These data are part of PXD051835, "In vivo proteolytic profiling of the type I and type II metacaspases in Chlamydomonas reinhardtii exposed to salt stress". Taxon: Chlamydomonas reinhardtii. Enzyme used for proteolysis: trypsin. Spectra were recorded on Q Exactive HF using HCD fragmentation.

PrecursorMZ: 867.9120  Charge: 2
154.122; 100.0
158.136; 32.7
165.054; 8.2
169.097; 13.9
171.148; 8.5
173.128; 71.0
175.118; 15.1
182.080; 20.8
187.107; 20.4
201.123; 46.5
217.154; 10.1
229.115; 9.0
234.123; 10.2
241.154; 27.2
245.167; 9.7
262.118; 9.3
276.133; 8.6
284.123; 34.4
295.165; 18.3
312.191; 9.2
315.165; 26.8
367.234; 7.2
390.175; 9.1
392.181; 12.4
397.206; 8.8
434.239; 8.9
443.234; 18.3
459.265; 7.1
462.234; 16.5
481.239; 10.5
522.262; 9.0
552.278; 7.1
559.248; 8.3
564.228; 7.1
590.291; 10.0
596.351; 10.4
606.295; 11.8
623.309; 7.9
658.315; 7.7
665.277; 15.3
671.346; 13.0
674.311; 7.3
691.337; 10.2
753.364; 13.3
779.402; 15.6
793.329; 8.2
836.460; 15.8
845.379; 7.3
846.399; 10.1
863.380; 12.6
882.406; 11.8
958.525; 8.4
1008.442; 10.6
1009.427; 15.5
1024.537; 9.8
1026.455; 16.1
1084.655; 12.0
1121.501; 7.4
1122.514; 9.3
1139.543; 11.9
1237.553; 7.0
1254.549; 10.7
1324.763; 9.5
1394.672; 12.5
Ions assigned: y1+ (182.080), y2+ (295.165), b2+ (201.123), b3+ (315.165), b4+ (462.234), b5+ (590.291), b6+ (691.337), b8+ (863.380), b9+ (1026.455), b10+ (1139.543), b11+ (1254.549), b6-NH3+ (674.311), b8-H2O+ (845.379), b9-H2O+ (1008.442), b9-NH3+ (1009.427), b10-NH3+ (1122.514), a2+ (173.128), a4+ (434.239), int NFQ (390.175), int DYL (392.181)
First choice: SLNFQTGDYLDVSIY
Match confidence: very strong
PTMs: none | Formula: C79H115N17O27 | Precursor error: -3.1 ppm | Intensity explained: 36% | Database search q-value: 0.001 | Source protein: Histone deacetylase complex subunit SAP18 (CHLRE_09g404400v5, A0A2K3DCK4) | Residues: 151-165 | Neutral mass: 1733.809 Da | Order taken from the database: S1-L2, G7-D8, V12-S13